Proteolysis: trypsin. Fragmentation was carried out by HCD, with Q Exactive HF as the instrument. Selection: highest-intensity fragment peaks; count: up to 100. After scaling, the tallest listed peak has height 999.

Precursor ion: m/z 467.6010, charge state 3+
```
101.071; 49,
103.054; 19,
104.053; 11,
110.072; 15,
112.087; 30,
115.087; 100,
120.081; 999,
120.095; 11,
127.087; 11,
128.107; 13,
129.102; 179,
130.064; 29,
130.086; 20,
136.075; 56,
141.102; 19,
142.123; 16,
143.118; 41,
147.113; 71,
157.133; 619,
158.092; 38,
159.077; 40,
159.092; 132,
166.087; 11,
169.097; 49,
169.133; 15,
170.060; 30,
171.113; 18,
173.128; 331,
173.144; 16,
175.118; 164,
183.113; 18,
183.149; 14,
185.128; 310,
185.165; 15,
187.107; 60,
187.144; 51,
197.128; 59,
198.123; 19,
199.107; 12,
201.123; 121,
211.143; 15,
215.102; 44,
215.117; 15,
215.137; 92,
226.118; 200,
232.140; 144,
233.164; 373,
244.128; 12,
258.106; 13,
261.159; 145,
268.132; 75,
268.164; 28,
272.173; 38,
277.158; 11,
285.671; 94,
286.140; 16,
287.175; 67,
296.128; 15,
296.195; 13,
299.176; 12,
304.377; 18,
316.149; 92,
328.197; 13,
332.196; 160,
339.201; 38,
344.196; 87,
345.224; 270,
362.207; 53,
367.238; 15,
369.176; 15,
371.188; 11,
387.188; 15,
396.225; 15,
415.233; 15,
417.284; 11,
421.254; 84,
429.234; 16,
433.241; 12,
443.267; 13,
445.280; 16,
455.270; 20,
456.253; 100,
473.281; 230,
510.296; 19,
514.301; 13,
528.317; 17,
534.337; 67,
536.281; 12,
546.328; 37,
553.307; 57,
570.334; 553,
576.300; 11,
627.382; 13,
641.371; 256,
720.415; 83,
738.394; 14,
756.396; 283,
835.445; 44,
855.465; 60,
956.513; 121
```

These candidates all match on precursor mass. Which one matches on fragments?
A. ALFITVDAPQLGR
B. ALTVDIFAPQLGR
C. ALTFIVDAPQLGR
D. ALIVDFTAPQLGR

A, namely ALFITVDAPQLGR.

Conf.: 99%
Matched peaks:
120.081: immonium F
157.133: a2
570.334: y5
233.164: internal LF-CO
173.128: internal TV-CO
185.128: b2
756.396: y7
345.224: y3
641.371: y6
473.281: y4
226.118: internal PQ
175.118: y1
332.196: b3
261.159: internal LF
232.140: y2
201.123: internal TV
956.513: y9
456.253: y4-NH3
285.671: y5++
215.137: internal IT
316.149: internal TVD
344.196: internal FIT-H2O
855.465: y8
187.107: internal VD-CO
197.128: internal IT-H2O
553.307: y5-NH3
362.207: internal FIT
187.144: internal IT-CO
169.097: internal AP
101.071: immonium Q
215.102: internal VD
143.118: internal LG-CO
339.201: internal PQL
158.092: y1-NH3
546.328: b5
112.087: immonium R-NH3
455.270: y4-H2O
141.102: internal AP-CO
198.123: internal PQ-CO
183.113: internal TV-H2O
171.113: internal LG
528.317: b5-H2O
429.234: internal ITVD
286.140: internal VDA
445.280: b4
387.188: internal TVDA
396.225: internal PQLG
738.394: y7-H2O
328.197: y3-NH3
627.382: b6-H2O
277.158: y5-NH3++
417.284: a4